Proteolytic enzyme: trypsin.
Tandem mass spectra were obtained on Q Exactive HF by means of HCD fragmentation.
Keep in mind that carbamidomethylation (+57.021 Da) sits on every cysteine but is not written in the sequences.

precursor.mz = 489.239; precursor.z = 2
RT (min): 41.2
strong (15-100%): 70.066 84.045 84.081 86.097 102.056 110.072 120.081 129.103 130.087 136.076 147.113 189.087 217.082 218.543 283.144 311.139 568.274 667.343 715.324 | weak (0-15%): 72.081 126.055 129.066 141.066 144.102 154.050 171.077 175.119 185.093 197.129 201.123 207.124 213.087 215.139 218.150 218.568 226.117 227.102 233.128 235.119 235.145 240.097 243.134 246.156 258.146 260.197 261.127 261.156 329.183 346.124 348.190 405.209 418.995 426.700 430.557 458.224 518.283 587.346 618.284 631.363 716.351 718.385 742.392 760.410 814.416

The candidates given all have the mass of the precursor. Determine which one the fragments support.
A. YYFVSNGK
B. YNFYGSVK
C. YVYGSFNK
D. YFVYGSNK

(D)
Matching the b and y ions to the spectrum gives 3 for A, 2 for B, 3 for C and 8 for D.

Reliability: 99%
Matched peaks: 147.113 (y1 +K), 261.156 (y2 +N), 348.190 (y3 +S), 405.209 (y4 +G), 568.274 (y5 +Y), 667.343 (y6 +V), 814.416 (y7 +F), 311.139 (b2 +YF), 129.103 (y1-H2O), 130.087 (y1-NH3), 283.144 (a2), 72.081 (imm V), 84.081 (imm K-NH3), 120.081 (imm F), 136.076 (imm Y)